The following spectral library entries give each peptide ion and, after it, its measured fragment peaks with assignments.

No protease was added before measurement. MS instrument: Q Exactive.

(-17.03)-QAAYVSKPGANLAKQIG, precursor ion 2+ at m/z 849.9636
1382.746 = 43 (b14)
1254.649 = 17 (b13)
1183.684 = 27 (y12)
1157.640 = 16
1108.646 = 8
1096.645 = 8 (y11)
1086.596 = 15
1070.526 = 18 (b11)
1058.605 = 7
995.561 = 8
987.531 = 18
977.553 = 6
968.553 = 55 (y10)
951.531 = 6 (y10-NH3)
893.523 = 34
867.508 = 16
838.480 = 7
812.943 = 6
780.438 = 19
762.425 = 43
755.903 = 46 (b15(2+))
746.900 = 17 (b15-H2O(2+))
745.396 = 6
739.410 = 22
700.387 = 16
652.378 = 64
603.276 = 29 (b6)
585.266 = 8 (b6-H2O)
548.324 = 6
524.284 = 15 (int(PGANLA))
516.316 = 6 (y5)
516.246 = 41 (b5)
496.289 = 6
488.251 = 22 (a5)
453.246 = 15 (int(PGANL))
445.276 = 14 (y4)
436.221 = 6
425.250 = 5
417.177 = 100 (b4)
389.182 = 71 (a4)
370.246 = 4 (int(KQI))
350.171 = 7 (int(YVS))
345.004 = 4
340.163 = 14 (int(PGAN))
319.216 = 4
317.182 = 8 (y3)
299.171 = 27 (y3-H2O)
274.188 = 5
263.140 = 5 (int(YV))
240.135 = 5
225.123 = 9
224.139 = 4
216.134 = 34 (int(SK))
204.087 = 18
200.140 = 5 (int(AK))
197.129 = 16
196.144 = 5
195.114 = 5
187.108 = 7 (int(VS))
173.092 = 4
171.113 = 5 (y2-H2O)
169.134 = 5
168.066 = 15
155.082 = 5 (a2)
Confidence: 0.99

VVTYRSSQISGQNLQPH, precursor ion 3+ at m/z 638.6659
1562.784 = 8
1463.725 = 41
1446.706 = 8
1435.731 = 14
1362.678 = 3
1335.671 = 4
1307.678 = 9
1222.583 = 9
1178.600 = 3
1034.568 = 15 (b9)
1006.568 = 12 (a9)
935.493 = 4
930.970 = 4
923.464 = 12
921.480 = 55 (b8)
911.466 = 4
902.960 = 14
898.976 = 11
898.472 = 3
893.484 = 9 (a8)
890.463 = 8
880.429 = 23 (y8)
858.430 = 28 (y15(2+))
849.914 = 11 (y15-NH3(2+))
836.427 = 11
825.466 = 10
822.412 = 10
808.428 = 12
793.401 = 20 (y7)
775.411 = 4 (b7-H2O)
751.875 = 4
723.344 = 24
705.333 = 3
695.347 = 9
679.327 = 10
627.833 = 10
615.330 = 10
611.278 = 8
608.315 = 10 (y5)
602.308 = 11
595.767 = 4
588.308 = 4
566.246 = 4
526.271 = 8
502.246 = 8
500.245 = 4
452.238 = 7 (b8-H2O(2+))
363.178 = 8 (y3-H2O)
356.192 = 4 (int(QNL))
294.144 = 4
273.120 = 4 (int(SGQ))
253.130 = 100 (y2)
235.119 = 59 (y2-H2O)
235.108 = 3
226.155 = 10
204.087 = 18
201.123 = 9 (int(VT))
199.144 = 29 (b2)
183.150 = 11
173.129 = 5 (int(VT-CO))
171.149 = 79 (a2)
168.066 = 5
156.077 = 37 (y1)
147.076 = 8
Confidence: 0.99

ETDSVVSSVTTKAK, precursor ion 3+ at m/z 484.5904
1048.757 = 3
920.542 = 24 (y9)
821.473 = 100 (y8)
774.437 = 3
745.917 = 3
734.441 = 42 (y7)
681.897 = 7
675.370 = 9
647.411 = 21 (y6)
627.834 = 4
611.340 = 3 (y12(2+))
553.827 = 3 (y11(2+))
548.341 = 72 (y5)
532.228 = 3 (b5)
514.215 = 8 (b5-H2O)
510.308 = 6 (y10(2+))
496.206 = 17
486.219 = 4
476.282 = 3
468.211 = 18
460.775 = 25 (y9(2+))
458.227 = 3
450.200 = 9
447.293 = 22 (y4)
415.147 = 24 (b4-H2O)
411.240 = 25 (y8(2+))
402.234 = 12 (y8-H2O(2+))
397.136 = 33
387.151 = 8
375.187 = 3 (int(SSVT))
358.719 = 10 (y7-H2O(2+))
355.198 = 3
346.245 = 12 (y3)
328.114 = 11 (b3-H2O)
310.103 = 10
304.115 = 3 (int(TDS))
302.135 = 10 (int(DSV))
286.104 = 4 (int(TDS-H2O))
284.124 = 26 (int(DSV-H2O))
274.674 = 7 (y5(2+))
256.130 = 21
238.118 = 3
230.150 = 9 (int(TK))
226.155 = 12
226.118 = 3
218.149 = 11 (y2)
217.082 = 3 (int(TD))
213.087 = 18 (b2-H2O)
203.103 = 6 (a2)
203.066 = 11 (int(DS))
199.144 = 4 (int(VV))
195.077 = 28
187.108 = 29 (int(SV))
186.124 = 3
185.092 = 29
185.056 = 3 (int(DS-H2O))
175.072 = 19 (int(SS))
171.149 = 16 (int(VV-CO))
167.082 = 9
159.113 = 38 (int(SV-CO))
147.113 = 4 (y1)
147.077 = 3 (int(SS-CO))
141.102 = 8
140.071 = 32
Confidence: 0.99

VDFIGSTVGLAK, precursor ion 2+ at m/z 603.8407
1107.608 = 10 (y11)
992.581 = 12 (y10)
845.510 = 23 (y9)
732.426 = 100 (y8)
714.416 = 2 (y8-H2O)
675.407 = 13 (y7)
588.373 = 5 (y6)
568.311 = 2
550.300 = 2
497.271 = 5
487.324 = 6 (y5)
479.262 = 5
429.250 = 7
388.256 = 17 (y4)
384.188 = 2
362.171 = 22 (b3)
345.176 = 1 (int(GSTV))
331.235 = 5 (y3)
327.166 = 3
316.166 = 2
263.103 = 7 (int(DF))
261.160 = 2 (int(FI))
258.145 = 2 (int(IGS))
235.108 = 6 (int(DF-CO))
233.165 = 22 (int(FI-CO))
229.323 = 1
218.150 = 8 (y2)
215.103 = 26 (b2)
203.103 = 2
200.140 = 1 (y2-H2O)
197.129 = 1
187.108 = 10 (a2)
173.129 = 1
173.092 = 1
171.113 = 1 (int(IG))
169.097 = 6
147.113 = 2 (y1)
Confidence: 0.99

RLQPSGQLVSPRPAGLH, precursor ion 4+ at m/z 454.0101
1046.607 = 12 (y10)
952.483 = 7
933.531 = 17 (y9)
891.542 = 7
863.542 = 8
834.460 = 42 (y8)
796.465 = 7
778.458 = 12
767.415 = 22 (b7)
750.462 = 15
747.427 = 27 (y7)
739.420 = 13 (a7)
729.403 = 13
701.410 = 14
696.365 = 17
682.868 = 9
681.692 = 7
679.386 = 7
656.387 = 7
651.393 = 7
639.359 = 15 (b6)
627.834 = 50
613.837 = 22
593.790 = 12
582.337 = 25 (b5)
579.328 = 7 (y11-NH3(2+))
571.292 = 36
557.295 = 14
554.342 = 7 (a5)
530.309 = 17
526.272 = 13
523.809 = 12 (y10(2+))
511.521 = 13
507.267 = 15
507.017 = 8
494.274 = 8 (y5)
467.267 = 20 (y9(2+))
466.222 = 13
464.579 = 7
448.497 = 7
417.733 = 33 (y8(2+))
417.696 = 39
409.182 = 7
398.252 = 100 (b3)
381.224 = 10 (b3-NH3)
374.218 = 13 (y7(2+))
370.257 = 18 (a3)
351.209 = 7
320.172 = 9
299.171 = 10 (int(GQL))
287.219 = 11
270.193 = 27 (b2)
251.150 = 9 (y2-H2O)
221.128 = 10
199.181 = 16
199.108 = 6
197.129 = 7
186.087 = 18 (int(GQ))
185.165 = 8
185.092 = 8 (int(PS))
173.092 = 9
169.061 = 7
156.077 = 54 (y1)
155.082 = 7
Confidence: 0.99